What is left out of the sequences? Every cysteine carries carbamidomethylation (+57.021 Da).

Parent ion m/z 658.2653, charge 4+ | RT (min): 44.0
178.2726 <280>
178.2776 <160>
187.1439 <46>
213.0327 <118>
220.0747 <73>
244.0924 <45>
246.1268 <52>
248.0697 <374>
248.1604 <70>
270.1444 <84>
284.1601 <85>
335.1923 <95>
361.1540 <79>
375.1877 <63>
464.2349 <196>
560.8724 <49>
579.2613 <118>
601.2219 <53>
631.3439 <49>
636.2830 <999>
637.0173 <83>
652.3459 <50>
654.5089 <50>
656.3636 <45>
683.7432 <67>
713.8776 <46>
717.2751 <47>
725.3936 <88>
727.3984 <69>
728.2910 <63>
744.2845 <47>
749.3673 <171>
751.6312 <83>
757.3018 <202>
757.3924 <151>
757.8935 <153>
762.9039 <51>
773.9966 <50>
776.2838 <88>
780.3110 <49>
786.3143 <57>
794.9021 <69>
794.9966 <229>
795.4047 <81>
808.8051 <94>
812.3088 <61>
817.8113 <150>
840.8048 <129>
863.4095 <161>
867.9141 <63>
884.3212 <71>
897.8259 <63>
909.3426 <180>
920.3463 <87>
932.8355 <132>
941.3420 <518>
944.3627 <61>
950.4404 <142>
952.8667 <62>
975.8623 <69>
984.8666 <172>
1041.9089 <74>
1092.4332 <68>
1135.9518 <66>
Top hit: SCLSTIESESSM(+15.99)ANESNIGDESTK with a calcium ion in place of two protons (+37.947 Da); the site is not settled
Confidence in the match: probable, 90%
Competing matches: none in contention
Taxon: Saccharomyces cerevisiae
Precursor neutral mass: 2629.032 Da
Assigned peaks: 248.1604 is y2 | 335.1923 is y3 | 464.2349 is y4 | 579.2613 is y5 | 636.2830 is y6 | 749.3673 is y7 | 375.1877 is y7++ | 863.4095 is y8 | 950.4404 is y9 | 920.3463 is y17++ | 984.8666 is y18++ | 248.0697 is b2 | 361.1540 is b3 | 952.8667 is y18-CH4SO++ | 975.8623 is y18-H2O++ | 220.0747 is a2

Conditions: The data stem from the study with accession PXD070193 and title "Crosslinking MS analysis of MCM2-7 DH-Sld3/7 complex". Sampled organism(s): Saccharomyces cerevisiae. The digesting enzyme was trypsin. The instrument was Orbitrap Fusion Lumos.